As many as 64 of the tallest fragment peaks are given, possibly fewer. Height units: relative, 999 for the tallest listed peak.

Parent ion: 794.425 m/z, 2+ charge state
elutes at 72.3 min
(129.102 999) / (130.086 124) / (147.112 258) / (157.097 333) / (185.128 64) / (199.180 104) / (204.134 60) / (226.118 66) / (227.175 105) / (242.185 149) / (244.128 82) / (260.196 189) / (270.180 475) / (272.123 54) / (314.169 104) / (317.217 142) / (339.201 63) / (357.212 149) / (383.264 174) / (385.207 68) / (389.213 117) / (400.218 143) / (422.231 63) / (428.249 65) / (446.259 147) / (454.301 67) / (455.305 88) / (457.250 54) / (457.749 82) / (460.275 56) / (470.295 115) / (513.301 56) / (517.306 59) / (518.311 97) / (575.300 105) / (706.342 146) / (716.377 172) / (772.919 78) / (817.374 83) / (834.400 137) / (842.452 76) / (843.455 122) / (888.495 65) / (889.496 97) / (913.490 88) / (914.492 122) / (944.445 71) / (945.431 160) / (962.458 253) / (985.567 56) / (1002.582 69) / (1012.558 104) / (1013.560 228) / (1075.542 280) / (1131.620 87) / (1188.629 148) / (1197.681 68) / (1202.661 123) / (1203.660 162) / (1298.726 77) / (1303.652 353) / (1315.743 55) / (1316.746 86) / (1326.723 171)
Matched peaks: 129.10 a1 | 1303.65 y11 | 157.10 b1 | 1075.54 y9 | 147.11 y1 | 962.46 y8 | 260.20 y2 | 716.38 y12(2+) | 945.43 y8-NH3 | 357.21 int. KDL | 242.19 y2-H2O | 1188.63 y10 | 446.26 y4 | 706.34 y6 | 400.22 b3 | 317.22 y3 | 834.40 y7 | 130.09 y1-NH3 | 470.30 int. KDLL | 575.30 y5 | 227.18 int. LL | 199.18 int. LL-CO | 817.37 y7-NH3 | 244.13 int. KD | 944.45 y8-H2O | 428.25 y4-H2O | 513.30 b4
Rank 1: (carb)-IKDLLQQMEEGLK - 99%
PTMs: carbamylation on the N-terminus
Share of listed intensity explained: 57%
Protein match: LanC-like protein 2 (LANCL2, Q9NS86)
Location: 81-93
Order not shown by the fragments: none

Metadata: This sample is of Homo sapiens origin. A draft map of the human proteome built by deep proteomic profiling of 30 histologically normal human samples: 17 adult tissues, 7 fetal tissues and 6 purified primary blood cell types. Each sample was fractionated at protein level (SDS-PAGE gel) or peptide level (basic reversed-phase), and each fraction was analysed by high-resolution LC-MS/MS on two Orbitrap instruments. Sample details: clinical group: histologically normal; time: fetal; material: testis; extract: basic reversed-phase peptide fractionation; method: basic reversed-phase fractionation, LTQ Orbitrap Elite; fraction: 14. The proteins underwent trypsin digestion. MS2 fragmentation method: HCD.